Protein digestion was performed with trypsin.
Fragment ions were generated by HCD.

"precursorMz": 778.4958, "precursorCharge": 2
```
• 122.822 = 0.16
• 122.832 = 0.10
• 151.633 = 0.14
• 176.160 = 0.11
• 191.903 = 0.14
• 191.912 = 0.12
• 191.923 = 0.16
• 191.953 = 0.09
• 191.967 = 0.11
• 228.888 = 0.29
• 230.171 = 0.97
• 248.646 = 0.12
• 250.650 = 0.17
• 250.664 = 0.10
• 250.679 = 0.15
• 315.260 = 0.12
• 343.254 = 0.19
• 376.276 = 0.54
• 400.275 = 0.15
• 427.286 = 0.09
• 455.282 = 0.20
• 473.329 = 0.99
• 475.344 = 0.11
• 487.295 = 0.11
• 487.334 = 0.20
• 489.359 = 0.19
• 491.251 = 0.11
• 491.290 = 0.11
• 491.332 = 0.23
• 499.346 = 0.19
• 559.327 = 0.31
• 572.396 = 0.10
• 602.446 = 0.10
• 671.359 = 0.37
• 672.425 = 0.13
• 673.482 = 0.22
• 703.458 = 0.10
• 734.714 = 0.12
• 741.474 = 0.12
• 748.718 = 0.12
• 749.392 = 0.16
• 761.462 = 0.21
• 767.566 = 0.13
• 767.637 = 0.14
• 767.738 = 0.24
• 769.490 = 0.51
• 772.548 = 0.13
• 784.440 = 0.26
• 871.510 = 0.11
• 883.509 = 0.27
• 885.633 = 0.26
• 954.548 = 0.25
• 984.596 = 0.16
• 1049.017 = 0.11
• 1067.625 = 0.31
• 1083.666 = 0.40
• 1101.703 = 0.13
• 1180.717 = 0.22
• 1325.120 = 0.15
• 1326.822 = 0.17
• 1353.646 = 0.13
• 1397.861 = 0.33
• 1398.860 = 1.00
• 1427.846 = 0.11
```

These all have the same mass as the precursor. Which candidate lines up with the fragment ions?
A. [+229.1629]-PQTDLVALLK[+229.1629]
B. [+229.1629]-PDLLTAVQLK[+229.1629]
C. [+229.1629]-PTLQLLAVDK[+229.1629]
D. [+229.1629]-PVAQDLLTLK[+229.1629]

[+229.1629]-PQTDLVALLK[+229.1629], choice A. Count of matched b and y ions: 14 for A, 4 for B, 2 for C and 4 for D.

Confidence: 99%
Identified fragments: intact tag 230.17 | y1 376.28 | a2 427.29 | b2 455.28 | y2 489.36 | y3 602.45 | b4 671.36 | y4 673.48 | precursor-H2O^2 769.49 | y5 772.55 | b5 784.44 | b6 883.51 | y6 885.63 | b7 954.55 | b8 1067.63 | y8 1101.70 | b9 1180.72